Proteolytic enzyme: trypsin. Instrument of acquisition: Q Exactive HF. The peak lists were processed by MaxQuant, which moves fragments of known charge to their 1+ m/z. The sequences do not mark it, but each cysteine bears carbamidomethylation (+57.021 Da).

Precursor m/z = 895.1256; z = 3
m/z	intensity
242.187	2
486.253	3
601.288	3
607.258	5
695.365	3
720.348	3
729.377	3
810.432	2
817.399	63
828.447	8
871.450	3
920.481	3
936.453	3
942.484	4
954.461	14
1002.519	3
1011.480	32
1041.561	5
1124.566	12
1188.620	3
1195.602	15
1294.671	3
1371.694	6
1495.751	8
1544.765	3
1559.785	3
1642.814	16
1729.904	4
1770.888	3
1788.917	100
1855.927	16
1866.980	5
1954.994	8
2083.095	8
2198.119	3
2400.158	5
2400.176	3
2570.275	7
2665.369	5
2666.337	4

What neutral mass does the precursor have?
2682.355 Da, i.e. (m/z − 1.00728) × 3.

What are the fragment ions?
486.253 = b5, 601.288 = b6, 607.258 = y6, 695.365 = b14^2, 720.348 = y7, 729.377 = b7, 810.432 = b8-H2O, 817.399 = y8, 828.447 = b8, 871.450 = y18^2, 936.453 = y9-H2O, 942.484 = b9, 954.461 = y9, 1011.480 = y10, 1041.561 = b10, 1124.566 = y11, 1188.620 = b11, 1195.602 = y12, 1294.671 = y13, 1371.694 = b14-H2O, 1495.751 = y16, 1642.814 = y17, 1729.904 = b18, 1855.927 = y19, 1866.980 = b19, 1954.994 = y20, 2083.095 = y21, 2198.119 = y22, 2400.176 = y24, 2570.275 = y26

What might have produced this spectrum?
LGLSDDKVNVFGGSVAIGHPLGCSGAR, 99%

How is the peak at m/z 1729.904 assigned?
m/z 1729.904 is due to b18, that is, the first 18 residues (LGLSDDKVNVFGGSVAIG), charge 1+.

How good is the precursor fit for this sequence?
Referenced to the computed m/z of 895.1255, the error is +0.1 ppm.

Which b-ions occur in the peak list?
b5, b6, b7, b8, b9, b10, b11, b14, b18 and b19.

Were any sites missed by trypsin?
Missed cleavage count: 1; located after K7.